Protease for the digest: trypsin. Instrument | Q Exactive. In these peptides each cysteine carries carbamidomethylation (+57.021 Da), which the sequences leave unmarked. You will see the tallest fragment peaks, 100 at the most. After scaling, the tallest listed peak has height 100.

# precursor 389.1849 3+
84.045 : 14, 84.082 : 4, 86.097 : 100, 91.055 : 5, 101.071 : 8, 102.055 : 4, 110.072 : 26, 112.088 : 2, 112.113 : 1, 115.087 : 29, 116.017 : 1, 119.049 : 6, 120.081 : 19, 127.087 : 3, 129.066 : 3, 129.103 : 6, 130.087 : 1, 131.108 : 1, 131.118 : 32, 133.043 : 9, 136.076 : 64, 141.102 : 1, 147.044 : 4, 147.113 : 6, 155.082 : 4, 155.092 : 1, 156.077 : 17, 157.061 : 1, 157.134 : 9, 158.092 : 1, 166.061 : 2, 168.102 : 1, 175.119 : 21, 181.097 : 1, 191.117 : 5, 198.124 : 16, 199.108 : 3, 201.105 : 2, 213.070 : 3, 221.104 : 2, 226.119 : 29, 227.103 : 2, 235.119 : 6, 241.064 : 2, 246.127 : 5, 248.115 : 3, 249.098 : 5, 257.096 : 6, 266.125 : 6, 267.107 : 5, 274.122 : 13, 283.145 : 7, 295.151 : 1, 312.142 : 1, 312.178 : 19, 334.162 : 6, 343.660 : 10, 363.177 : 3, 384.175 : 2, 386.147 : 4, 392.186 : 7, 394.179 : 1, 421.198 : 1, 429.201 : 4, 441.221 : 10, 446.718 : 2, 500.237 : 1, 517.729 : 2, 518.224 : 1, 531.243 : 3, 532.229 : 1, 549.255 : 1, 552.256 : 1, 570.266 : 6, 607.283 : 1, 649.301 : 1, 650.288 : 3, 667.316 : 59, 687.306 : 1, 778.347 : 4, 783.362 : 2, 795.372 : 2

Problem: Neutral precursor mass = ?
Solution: The m/z less the proton mass (1.00728), all multiplied by 3, is 1164.533 Da.

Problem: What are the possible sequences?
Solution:
1. ICPQPEEHR: confident

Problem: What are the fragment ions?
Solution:
L/I immonium: 86.097
y5: 667.316
PQ internal: 226.119
H immonium: 110.072
y1: 175.119
y2: 312.178
PQ-CO internal: 198.124
E-H2O immonium: 84.045
b2: 274.122
y3: 441.221
C(cam) immonium: 133.043
Q immonium: 101.071
y5 2+: 334.162
y4: 570.266
EH internal: 267.107
a2: 246.127
EH-H2O internal: 249.098
CPQ internal: 386.147
y6-NH3: 778.347
E immonium: 102.055
y5-NH3: 650.288
PE-CO internal: 199.108
y6: 795.372
y7 2+: 446.718
y8-H2O 2+: 517.729
R-NH3 immonium: 112.088
PE internal: 227.103
y4-H2O: 552.256
y8-NH3 2+: 518.224
y2-NH3: 295.151
y5-H2O: 649.301
y1-NH3: 158.092

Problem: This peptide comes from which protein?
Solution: Alpha-2-macroglobulin (A2M, Q7SIH1, Bos taurus), residues 690 to 698.

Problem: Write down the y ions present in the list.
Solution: y1, y2, y3, y4, y5, y6 and y7.